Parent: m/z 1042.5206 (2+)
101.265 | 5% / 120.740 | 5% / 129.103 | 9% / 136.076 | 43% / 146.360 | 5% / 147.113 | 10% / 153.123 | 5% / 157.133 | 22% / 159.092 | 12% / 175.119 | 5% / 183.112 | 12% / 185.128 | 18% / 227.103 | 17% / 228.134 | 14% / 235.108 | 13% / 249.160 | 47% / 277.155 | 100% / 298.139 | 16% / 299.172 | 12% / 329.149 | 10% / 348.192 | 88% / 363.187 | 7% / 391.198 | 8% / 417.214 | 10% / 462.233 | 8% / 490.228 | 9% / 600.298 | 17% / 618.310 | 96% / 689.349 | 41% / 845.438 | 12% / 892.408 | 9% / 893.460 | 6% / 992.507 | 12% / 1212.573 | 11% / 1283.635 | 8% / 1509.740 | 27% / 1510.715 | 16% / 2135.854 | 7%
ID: LYAINPEAGYFGVAPGTSEK
Confidence in the match: very high, 99%
PTMs: none
Theoretical neutral mass: 2083.0262 Da
Error: +0.2 ppm
Share of listed intensity explained: 79%
Protein: Phosphoenolpyruvate carboxykinase [GTP] (pepck, Q0K5F4)
Species: Cupriavidus necator
Assignments:
mz,ion
129.10,y1-18
136.08,immonium Y
147.11,y1
157.13,internal-AI-28
185.13,internal-AI
227.10,internal-PE
228.13,internal-IN
235.11,internal-YA
249.16,a2
277.16,b2
298.14,internal-PEA
299.17,internal-AIN
348.19,b3
363.19,y3
462.23,internal-YAIN
600.30,y6-18
618.31,y6
689.35,y7
845.44,y9
992.51,y10
1283.64,y13

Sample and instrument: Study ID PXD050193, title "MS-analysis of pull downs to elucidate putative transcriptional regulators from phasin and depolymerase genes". The sample was taken from Cupriavidus necator H16. Experimental condition: strain: Re2058/pCB113 (derived from H16); material: promoter pull-down eluate from crude protein extract; medium: mineral salts medium with canola oil and urea; treatment: promoter DNA pull-down. The enzyme used for digestion was trypsin. Mass spectrometer: Q Exactive HF. Where isotope peaks gave a fragment's charge, it was converted to its singly charged m/z.